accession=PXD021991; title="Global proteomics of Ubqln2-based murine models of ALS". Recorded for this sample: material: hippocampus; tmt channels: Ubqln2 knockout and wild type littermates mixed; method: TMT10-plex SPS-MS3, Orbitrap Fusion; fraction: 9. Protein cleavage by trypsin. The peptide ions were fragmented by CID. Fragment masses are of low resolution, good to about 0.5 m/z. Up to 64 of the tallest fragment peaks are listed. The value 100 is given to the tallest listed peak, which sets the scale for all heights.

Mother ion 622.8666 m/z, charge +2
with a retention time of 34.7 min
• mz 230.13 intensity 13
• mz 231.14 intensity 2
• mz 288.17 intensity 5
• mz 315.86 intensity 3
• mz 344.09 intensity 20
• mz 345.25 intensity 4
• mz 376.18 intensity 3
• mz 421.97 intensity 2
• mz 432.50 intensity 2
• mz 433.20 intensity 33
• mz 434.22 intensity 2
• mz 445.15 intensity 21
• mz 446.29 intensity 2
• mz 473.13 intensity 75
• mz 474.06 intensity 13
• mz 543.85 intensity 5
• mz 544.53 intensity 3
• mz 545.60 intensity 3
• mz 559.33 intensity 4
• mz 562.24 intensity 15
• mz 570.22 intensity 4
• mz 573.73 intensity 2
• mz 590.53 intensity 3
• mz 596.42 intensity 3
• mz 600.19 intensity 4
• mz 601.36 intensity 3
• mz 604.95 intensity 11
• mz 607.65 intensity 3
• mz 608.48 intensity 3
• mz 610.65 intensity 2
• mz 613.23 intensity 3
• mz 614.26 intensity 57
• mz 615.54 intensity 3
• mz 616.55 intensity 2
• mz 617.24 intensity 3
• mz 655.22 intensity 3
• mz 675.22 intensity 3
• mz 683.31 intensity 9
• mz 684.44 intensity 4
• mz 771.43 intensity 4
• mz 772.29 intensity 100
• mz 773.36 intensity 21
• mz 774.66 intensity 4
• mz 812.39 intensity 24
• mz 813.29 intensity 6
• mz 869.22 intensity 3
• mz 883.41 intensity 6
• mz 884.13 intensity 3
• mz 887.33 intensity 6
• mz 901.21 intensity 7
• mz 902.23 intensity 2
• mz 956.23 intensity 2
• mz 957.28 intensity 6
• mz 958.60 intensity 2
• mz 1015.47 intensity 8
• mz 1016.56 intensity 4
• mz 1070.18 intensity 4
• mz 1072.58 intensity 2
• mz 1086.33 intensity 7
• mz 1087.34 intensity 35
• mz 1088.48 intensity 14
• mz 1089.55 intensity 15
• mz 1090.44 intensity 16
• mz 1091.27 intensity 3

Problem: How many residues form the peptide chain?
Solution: 7 amino acid residues.

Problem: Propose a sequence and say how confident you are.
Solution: [+229.1629]-NEPIEGK[+229.1629] (0.98)

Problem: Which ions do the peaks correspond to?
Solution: b1 at 344.09; y1 at 376.18; y2 at 433.20; y2 13C at 434.22; a2 at 445.15; b2 at 473.13; b2 13C at 474.06; y3 at 562.24; b3 at 570.22; b4 at 683.31; b4 13C at 684.44; y5 at 772.29; y5 13C at 773.36; b5 at 812.39; b5 13C at 813.29; y6-H2O at 883.41

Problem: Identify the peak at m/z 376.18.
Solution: m/z 376.18 represents y1, namely the last residue (K), charge 1+.

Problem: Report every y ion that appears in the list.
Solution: y1, y2, y3 and y5.